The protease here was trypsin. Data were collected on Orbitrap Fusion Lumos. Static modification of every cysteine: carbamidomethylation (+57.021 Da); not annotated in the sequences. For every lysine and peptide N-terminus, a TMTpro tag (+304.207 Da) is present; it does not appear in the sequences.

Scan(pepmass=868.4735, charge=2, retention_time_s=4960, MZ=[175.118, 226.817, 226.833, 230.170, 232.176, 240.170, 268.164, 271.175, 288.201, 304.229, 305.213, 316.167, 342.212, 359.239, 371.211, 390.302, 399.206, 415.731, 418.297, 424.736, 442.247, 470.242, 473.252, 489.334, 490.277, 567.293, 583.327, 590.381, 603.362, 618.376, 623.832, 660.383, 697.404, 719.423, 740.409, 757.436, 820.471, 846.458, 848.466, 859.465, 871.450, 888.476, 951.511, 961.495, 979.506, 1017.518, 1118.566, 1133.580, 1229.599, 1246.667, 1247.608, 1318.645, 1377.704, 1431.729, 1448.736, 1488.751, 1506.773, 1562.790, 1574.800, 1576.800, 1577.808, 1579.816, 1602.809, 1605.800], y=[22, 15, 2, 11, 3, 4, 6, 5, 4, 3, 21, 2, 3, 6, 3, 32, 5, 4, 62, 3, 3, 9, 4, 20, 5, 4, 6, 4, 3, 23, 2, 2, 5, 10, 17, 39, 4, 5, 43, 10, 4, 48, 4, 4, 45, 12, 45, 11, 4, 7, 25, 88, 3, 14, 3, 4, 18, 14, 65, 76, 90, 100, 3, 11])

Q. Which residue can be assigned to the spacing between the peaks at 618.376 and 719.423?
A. gap=101.047; residue=threonine (T); residue mass=101.048

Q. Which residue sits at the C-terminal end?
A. R, that is, arginine.

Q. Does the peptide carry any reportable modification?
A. No modifications to list.

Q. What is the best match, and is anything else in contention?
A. IAETEMPGLMALR
Chance of being right: 0.99

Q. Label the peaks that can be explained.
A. 1318.645 -> y12, 418.297 -> b1, 888.476 -> y8, 979.506 -> b6, 1118.566 -> y10, 848.466 -> b5, 757.436 -> y7, 390.302 -> a1, 1247.608 -> y11, 618.376 -> b3, 175.118 -> y1, 305.213 -> tag ion, 489.334 -> b2, 740.409 -> y7-NH3, 1017.518 -> y9, 1133.580 -> b8, 719.423 -> b4, 859.465 -> p-H2O²⁺, 470.242 -> int PGLMA, 1246.667 -> b9, 268.164 -> int PGL, 359.239 -> y3, 583.327 -> int PGLMAL, 490.277 -> y4, 399.206 -> int MPGL, 271.175 -> y2-NH3, 820.471 -> a5, 1229.599 -> y11-H2O, 871.450 -> y8-NH3, 961.495 -> b6-H2O, 473.252 -> y4-NH3, 951.511 -> a6, 590.381 -> a3, 288.201 -> y2, 1377.704 -> b10, 1448.736 -> b11, 603.362 -> y5, 342.212 -> y3-NH3, 660.383 -> y6, 316.167 -> int LMA

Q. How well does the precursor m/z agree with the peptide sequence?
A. The error is -0.5 ppm, given a calculated m/z of 868.4739.